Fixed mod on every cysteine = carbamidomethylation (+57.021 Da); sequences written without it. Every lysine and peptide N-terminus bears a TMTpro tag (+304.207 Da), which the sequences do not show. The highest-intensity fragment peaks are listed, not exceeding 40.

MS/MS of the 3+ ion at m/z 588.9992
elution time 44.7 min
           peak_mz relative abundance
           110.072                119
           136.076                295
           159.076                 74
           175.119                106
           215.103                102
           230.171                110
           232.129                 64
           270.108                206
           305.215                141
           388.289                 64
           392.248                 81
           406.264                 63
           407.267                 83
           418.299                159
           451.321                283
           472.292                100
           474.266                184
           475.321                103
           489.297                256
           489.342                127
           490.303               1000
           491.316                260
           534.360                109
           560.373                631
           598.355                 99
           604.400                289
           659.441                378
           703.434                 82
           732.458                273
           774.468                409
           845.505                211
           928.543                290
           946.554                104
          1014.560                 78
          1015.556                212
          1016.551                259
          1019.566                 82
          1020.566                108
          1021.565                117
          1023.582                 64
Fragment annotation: y1 +K (451.321) | y2 +M[Oxidation] (598.355) | b1 +S (392.248) | b2 +V (491.316) | b3 +L (604.400) | b4 +Q (732.458) | y2-CH4SO (534.360) | Imm-Y (136.076) | intact tag (305.215)
Interpretation: SVLQYNSAM[Oxidation]K, firm
PTMs: oxidation on M9
Molecular formula: C65[13C]14H131N15[15N]4O23S
Calculated mass: 1763.9737 Da
Precursor mass error: +1.2 ppm
Matched intensity: 24%
Backbone bonds with an ion: 6 of 9
Observed mass: 1763.976 Da

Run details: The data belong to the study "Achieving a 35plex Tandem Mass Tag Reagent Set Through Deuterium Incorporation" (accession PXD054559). Sample source (organism): Homo sapiens. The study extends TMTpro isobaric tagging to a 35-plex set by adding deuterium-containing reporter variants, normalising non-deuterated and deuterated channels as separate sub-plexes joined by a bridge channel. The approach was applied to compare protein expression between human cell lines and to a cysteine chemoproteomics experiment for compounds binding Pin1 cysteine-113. Sample conditions: material: cells. Peptides were produced with trypsin as the protease. For these spectra the fragmentation method was HCD.